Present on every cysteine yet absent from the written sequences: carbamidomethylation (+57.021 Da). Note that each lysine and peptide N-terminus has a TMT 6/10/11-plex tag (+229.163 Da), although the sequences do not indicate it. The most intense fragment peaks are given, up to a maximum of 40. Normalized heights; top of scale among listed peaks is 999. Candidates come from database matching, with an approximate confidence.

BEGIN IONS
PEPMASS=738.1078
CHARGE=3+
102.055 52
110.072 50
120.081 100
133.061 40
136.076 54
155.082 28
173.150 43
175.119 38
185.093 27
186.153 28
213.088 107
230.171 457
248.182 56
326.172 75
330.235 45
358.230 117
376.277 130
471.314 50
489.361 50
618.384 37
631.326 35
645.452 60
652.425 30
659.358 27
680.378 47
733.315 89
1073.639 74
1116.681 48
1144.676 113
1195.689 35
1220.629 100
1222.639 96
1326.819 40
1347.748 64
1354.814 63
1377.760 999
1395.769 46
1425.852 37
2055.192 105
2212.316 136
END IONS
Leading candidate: QLFAQAEKWYLK, 99%
Mods: only the fixed ones
Calculated monoisotopic mass: 2211.3024 Da
Bonds covered: 6 of 11
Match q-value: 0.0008
Taxon: Homo sapiens
Peaks accounted for: {"immonium E": 102.055, "immonium F": 120.081, "immonium Y": 136.076, "tag ion": 230.171, "a1": 330.235, "b1": 358.230, "y1": 376.277, "b2": 471.314, "y2": 489.361, "b3": 618.384, "y3": 652.425, "p": 2212.316}

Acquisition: Sample source (organism): Homo sapiens. Tryptic digestion, TMT 10-plex labelling of eight samples, pooling, basic reversed-phase HPLC into 12 fractions; each fraction analysed directly for proteome and after phosphopeptide enrichment; HCD on Q Exactive HF-X; MaxQuant/Andromeda peak lists. The sample: strain: iPSC line with NKX2-1 GFP and SFTPC tdTomato reporters; material: iPSC-derived alveolar epithelial type 2 cells; genotype: doxycycline-inducible KRAS G12D in AAVS1; extract: whole proteome; tmt mix: doxycycline vs vehicle. Protease for the digest: trypsin. Instrument: Q Exactive HF-X. Multiply charged fragments may be listed at their singly charged m/z, since the data were charge-deconvoluted.